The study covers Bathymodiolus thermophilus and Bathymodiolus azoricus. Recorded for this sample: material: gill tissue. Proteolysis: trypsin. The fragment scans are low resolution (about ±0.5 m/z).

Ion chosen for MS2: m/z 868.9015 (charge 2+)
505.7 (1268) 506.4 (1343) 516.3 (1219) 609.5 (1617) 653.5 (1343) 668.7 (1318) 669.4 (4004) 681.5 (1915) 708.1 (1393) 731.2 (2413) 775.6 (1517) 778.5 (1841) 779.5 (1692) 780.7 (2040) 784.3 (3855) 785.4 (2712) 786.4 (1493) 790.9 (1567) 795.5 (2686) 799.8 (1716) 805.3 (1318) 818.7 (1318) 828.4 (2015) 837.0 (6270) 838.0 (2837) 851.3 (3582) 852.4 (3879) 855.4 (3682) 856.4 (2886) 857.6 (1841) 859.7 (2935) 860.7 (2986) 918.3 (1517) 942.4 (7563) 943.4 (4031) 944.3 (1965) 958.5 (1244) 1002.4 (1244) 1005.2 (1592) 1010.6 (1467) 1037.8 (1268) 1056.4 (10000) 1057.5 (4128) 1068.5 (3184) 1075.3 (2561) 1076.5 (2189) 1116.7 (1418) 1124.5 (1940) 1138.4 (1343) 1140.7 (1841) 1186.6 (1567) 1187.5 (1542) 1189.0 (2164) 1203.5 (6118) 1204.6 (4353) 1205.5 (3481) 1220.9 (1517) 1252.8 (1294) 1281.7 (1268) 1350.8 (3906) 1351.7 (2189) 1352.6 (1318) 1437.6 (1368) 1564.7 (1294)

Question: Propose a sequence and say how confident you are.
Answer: LGESFFNSADYM[Oxidation]AIR [0.99]

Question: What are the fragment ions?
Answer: 506.4 (y4); 516.3 (b5-18); 669.4 (y5); 681.5 (b6); 784.3 (y6); 795.5 (b7); 855.4 (y7); 859.7 (precursor-18^2+); 942.4 (y8); 943.4 (y8 iso1); 1056.4 (y9); 1057.5 (y9 iso1); 1068.5 (b10); 1186.6 (y10-17); 1203.5 (y10); 1204.6 (y10 iso1); 1350.8 (y11); 1351.7 (y11 iso1); 1437.6 (y12)

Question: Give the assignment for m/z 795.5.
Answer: m/z 795.5 = b7; the first 7 residues (LGESFFN), charge 1+.

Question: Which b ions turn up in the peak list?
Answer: b6, b7 and b10.